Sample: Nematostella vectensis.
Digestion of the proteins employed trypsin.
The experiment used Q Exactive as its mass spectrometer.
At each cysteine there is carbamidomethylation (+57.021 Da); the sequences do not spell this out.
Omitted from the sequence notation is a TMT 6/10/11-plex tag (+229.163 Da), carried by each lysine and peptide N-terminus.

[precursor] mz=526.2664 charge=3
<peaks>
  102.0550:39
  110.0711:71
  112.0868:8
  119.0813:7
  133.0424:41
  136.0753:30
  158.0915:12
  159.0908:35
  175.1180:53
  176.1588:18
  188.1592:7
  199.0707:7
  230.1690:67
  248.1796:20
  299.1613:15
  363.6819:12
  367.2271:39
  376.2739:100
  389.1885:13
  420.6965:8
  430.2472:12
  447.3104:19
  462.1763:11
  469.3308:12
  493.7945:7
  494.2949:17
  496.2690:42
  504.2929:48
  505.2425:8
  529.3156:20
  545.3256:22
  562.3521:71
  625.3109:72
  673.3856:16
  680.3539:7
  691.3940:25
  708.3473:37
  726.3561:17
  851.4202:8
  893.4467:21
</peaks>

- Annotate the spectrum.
  376.2739 (y1) | 562.3521 (y2) | 691.3940 (y3) | 851.4202 (y4) | 367.2271 (b1) | 496.2690 (b2) | 625.3109 (b3) | 726.3561 (b4) | 363.6819 (b4++) | 545.3256 (y2-NH3) | 673.3856 (y3-H2O) | 708.3473 (b4-H2O) | 102.0550 (imm(E)) | 110.0711 (imm(H)) | 133.0424 (imm(C(cam))) | 159.0908 (imm(W)) | 230.1690 (tag ion)

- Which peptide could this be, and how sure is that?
  HEETCEWK
Certainty: 99%

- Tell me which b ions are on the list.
  b1, b2, b3 and b4.

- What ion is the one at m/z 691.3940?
  The annotation at m/z 691.3940 is y3, which stands for the last 3 residues (EWK), charge 1+.